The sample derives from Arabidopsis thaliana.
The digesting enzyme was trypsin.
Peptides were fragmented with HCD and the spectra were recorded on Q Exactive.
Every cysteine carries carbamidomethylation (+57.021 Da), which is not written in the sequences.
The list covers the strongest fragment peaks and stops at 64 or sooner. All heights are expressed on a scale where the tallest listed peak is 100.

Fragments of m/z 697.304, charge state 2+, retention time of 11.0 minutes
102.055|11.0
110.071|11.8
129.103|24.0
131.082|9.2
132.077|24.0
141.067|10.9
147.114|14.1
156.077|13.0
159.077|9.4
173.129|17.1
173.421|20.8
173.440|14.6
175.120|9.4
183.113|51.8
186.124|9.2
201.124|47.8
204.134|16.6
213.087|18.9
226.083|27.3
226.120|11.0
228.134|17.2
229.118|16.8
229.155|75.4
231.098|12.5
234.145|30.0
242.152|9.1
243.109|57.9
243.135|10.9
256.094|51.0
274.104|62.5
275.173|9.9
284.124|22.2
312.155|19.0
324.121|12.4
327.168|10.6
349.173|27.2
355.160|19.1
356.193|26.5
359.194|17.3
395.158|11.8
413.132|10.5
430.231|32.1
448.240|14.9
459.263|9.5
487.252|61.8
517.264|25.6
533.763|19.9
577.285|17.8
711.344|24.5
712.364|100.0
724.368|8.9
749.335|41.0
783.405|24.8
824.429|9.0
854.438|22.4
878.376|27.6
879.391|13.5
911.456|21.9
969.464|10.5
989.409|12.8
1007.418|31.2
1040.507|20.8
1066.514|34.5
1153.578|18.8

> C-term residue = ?
K = lysine.

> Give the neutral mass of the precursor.
Mass (neutral) 1392.593 Da, computed as (m/z − 1.00728) × 2.

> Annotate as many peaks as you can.
m/z 102.055: immonium E
m/z 129.103: y1-H2O
m/z 131.082: a2
m/z 141.067: b2-H2O
m/z 147.114: y1
m/z 159.077: b2
m/z 234.145: y2
m/z 256.094: b3-H2O
m/z 274.104: b3
m/z 349.173: y3
m/z 430.231: y4-H2O
m/z 448.240: y4
m/z 577.285: y5
m/z 749.335: y7
m/z 878.376: y8
m/z 989.409: y9-H2O
m/z 1007.418: y9

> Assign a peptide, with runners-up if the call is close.
ASDIEEGDEVDSK (very strong, 99%)

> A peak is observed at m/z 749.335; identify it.
m/z 749.335 = y7; the last 7 residues (GDEVDSK), charge 1+.

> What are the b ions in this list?
b2 and b3.